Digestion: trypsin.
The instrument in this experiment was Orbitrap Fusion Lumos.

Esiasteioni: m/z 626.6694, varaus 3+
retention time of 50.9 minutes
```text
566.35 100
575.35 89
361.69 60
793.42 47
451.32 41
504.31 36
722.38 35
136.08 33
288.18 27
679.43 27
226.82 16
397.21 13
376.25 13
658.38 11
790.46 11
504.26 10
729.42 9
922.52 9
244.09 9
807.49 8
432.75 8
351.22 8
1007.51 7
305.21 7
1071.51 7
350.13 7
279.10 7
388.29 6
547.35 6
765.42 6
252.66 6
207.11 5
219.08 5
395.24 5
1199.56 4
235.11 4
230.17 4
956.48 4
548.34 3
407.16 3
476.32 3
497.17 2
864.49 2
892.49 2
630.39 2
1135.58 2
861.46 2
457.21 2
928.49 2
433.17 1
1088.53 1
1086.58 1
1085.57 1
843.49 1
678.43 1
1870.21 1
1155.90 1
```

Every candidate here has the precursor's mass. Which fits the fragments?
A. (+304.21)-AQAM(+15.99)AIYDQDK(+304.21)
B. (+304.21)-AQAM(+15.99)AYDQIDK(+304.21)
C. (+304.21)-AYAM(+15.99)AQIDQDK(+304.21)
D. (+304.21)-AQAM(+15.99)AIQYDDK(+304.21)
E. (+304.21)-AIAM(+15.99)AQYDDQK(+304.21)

B, that is, (+304.21)-AQAM(+15.99)AYDQIDK(+304.21).

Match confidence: 0.99
Fragment annotation: 451.32 y1, 566.35 y2, 679.43 y3, 807.49 y4, 922.52 y5, 1085.57 y6, 376.25 b1, 504.31 b2, 575.35 b3, 722.38 b4, 793.42 b5, 956.48 b6, 1071.51 b7, 1199.56 b8, 548.34 y2-H2O, 790.46 y4-NH3, 395.24 y4-H2O++, 658.38 b4-CH4SO, 729.42 b5-CH4SO, 892.49 b6-CH4SO, 1007.51 b7-CH4SO, 1135.58 b8-CH4SO, 476.32 a2, 547.35 a3, 765.42 a5, 928.49 a6, 207.11 AY-CO internal, 219.08 AM(+15.99) internal, 235.11 AY internal, 244.09 DQ internal, 279.10 YD internal, 350.13 AYD internal, 407.16 YDQ internal, 497.17 M(+15.99)AYD internal, 136.08 immonium Y, 305.21 intact tag, 1086.58 y6 iso1